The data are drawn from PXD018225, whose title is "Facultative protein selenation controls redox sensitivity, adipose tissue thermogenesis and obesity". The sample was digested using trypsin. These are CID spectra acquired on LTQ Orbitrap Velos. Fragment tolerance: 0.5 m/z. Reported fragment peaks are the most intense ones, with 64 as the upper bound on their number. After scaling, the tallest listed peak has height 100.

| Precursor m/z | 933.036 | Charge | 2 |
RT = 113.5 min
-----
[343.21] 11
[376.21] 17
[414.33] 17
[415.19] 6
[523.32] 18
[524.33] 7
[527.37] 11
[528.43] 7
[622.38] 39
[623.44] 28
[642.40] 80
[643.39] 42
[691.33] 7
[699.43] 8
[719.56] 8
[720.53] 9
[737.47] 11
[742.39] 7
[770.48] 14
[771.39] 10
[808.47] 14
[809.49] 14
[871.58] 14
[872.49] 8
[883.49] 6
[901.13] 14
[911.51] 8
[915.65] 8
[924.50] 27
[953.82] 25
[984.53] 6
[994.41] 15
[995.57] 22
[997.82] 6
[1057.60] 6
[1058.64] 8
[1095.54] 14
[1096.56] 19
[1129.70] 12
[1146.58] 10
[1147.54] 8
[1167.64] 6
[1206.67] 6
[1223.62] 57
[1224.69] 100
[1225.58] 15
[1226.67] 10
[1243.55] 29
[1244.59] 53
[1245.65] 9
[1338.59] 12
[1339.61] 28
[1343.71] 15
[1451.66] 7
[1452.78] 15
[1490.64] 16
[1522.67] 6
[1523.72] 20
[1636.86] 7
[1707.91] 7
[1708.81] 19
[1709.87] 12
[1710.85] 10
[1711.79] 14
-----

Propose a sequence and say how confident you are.
[+229.1629]-LALDGATWADVFK[+229.1629], firm, 99%

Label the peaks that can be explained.
343.21 → b1
376.21 → y1
414.33 → b2
415.19 → b2 isotope
523.32 → y2
524.33 → y2 isotope
527.37 → b3
622.38 → y3
642.40 → b4
643.39 → b4 isotope
699.43 → b5
737.47 → y4
742.39 → a6
770.48 → b6
808.47 → y5
871.58 → b7
872.49 → b7 isotope
994.41 → y6
1057.60 → b8
1095.54 → y7
1206.67 → y9-NH3
1223.62 → y9
1243.55 → b10
1338.59 → y10
1451.66 → y11
1522.67 → y12

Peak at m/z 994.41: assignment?
You are looking at y6 at m/z 994.41, which corresponds to the last 6 residues (WADVFK), charge 1+.

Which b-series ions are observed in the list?
b1, b2, b3, b4, b5, b6, b7, b8 and b10.